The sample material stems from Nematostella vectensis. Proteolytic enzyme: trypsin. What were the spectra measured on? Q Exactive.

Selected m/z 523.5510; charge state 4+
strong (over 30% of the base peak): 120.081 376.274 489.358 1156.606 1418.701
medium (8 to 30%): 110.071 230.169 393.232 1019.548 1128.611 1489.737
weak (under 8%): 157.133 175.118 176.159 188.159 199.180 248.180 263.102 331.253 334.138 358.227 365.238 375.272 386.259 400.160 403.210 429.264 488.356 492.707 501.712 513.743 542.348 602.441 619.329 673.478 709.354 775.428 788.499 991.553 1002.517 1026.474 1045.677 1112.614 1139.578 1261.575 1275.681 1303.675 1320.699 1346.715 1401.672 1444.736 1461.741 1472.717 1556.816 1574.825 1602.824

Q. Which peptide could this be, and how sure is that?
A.
#1 (tmt)-YPERPFHFDAIIK(tmt), 0.99

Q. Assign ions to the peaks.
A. imm(H) (110.071) | imm(F) (120.081) | tag ion (230.169) | int(FD) (263.102) | int(FDA) (334.138) | a1 (365.238) | y1 (376.274) | b1 (393.232) | int(HFD) (400.160) | y2 (489.358) | y3 (602.441) | b3 (619.329) | y4 (673.478) | b4 (775.428) | y5 (788.499) | a6 (991.553) | b6-NH3 (1002.517) | b6 (1019.548) | a7 (1128.611) | b7-NH3 (1139.578) | b7 (1156.606) | a8 (1275.681) | b8 (1303.675) | b9-NH3 (1401.672) | b9 (1418.701) | a10 (1461.741) | b10-NH3 (1472.717) | b10 (1489.737) | a11 (1574.825) | b11 (1602.824)

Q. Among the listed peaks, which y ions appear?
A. y1, y2, y3, y4 and y5.

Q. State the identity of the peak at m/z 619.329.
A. The peak at m/z 619.329 belongs to b3, i.e. the first 3 residues (YPE), charge 1+.